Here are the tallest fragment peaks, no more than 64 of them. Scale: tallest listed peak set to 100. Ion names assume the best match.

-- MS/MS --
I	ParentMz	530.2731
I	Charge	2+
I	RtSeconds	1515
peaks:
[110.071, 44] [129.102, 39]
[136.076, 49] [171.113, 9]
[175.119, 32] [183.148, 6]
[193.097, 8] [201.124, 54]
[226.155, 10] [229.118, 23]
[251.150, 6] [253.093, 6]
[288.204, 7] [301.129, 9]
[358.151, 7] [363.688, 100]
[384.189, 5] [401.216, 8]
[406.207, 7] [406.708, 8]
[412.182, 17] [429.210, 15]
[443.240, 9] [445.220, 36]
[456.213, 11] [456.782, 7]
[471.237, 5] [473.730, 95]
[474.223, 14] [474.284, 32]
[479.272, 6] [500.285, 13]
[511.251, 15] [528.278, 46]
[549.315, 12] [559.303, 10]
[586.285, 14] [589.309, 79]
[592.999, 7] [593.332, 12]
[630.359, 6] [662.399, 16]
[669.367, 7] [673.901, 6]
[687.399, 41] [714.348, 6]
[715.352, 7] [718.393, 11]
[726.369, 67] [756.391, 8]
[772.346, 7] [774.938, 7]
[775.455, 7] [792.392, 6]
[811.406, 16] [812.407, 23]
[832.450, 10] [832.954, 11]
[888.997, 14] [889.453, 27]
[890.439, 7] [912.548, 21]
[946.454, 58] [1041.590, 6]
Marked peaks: 175.119 y1; 288.204 y2; 474.284 y3; 589.309 y4; 726.369 y5; 363.688 y5^2; 445.220 y6^2; 946.454 y7; 473.730 y7^2; 171.113 b2; 471.237 b4; 772.346 b6; 443.240 a4; 253.093 int(HD); 301.129 int(YH); 358.151 int(GYH); 110.071 imm. H; 136.076 imm. Y
Sequence: IGYHDWIR [0.99]
PTMs: none
Formula: C50H70N14O12
Theoretical neutral mass: 1058.5298 Da
Mass error: +1.8 ppm
Explained intensity: 51%
Bonds covered: 7 of 7
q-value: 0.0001
Neutral mass: 1058.532 Da
Probable co-eluting peptide: KGENVIDILDLHEKEPKPVRGMK/5 at m/z 529.90, with 429.210 b4; 528.278 b5; 687.399 y6; 756.391 b7; 912.548 y8; 1041.590 y9

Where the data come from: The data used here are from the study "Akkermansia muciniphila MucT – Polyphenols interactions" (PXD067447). This one is from Akkermansia muciniphila ATCC BAA-835. Experimental condition: strain: MucT (ATCC BAA-835); material: cells; medium: basal medium; treatment: vehicle control; time: 21 h. The proteins were cleaved with trypsin. Note that the data were acquired on Orbitrap Exploris 480 with HCD fragmentation.